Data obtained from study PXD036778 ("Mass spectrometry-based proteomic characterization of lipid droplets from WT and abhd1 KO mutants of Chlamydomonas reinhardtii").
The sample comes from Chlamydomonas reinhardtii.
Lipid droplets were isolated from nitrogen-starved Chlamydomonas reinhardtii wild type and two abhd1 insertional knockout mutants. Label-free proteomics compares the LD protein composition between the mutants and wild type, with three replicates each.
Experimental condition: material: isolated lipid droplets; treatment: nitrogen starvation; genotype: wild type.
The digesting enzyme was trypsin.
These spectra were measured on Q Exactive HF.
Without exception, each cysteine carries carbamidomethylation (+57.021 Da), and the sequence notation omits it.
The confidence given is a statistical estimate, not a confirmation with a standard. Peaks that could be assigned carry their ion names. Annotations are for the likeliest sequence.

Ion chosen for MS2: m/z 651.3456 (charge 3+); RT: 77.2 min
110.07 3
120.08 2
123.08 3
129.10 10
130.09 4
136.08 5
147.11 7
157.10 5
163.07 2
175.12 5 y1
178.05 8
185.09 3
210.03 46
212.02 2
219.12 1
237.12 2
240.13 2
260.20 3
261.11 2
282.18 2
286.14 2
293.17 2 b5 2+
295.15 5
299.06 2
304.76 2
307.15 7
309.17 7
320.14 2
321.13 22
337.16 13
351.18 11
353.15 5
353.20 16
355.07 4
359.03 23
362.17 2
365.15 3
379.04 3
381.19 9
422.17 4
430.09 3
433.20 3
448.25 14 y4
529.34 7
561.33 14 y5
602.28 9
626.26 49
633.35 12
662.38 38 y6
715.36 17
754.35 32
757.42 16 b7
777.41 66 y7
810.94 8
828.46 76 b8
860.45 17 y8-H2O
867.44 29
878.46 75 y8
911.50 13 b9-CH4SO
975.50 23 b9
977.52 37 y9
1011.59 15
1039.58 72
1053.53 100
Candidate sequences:
- LLSRDTAAM(+15.99)VTDTIATTR - 0.90
Modified residues: oxidation on M9
Intensity explained: 39%
Bonds covered: 10 of 17
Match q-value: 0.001
Source protein: Peptidase M20 dimerisation domain-containing protein (CHLRE_12g508500v5, A8IKB4)
Protein positions: 342-359
Order taken from the database: L1-D5, T6-A7, A15-T17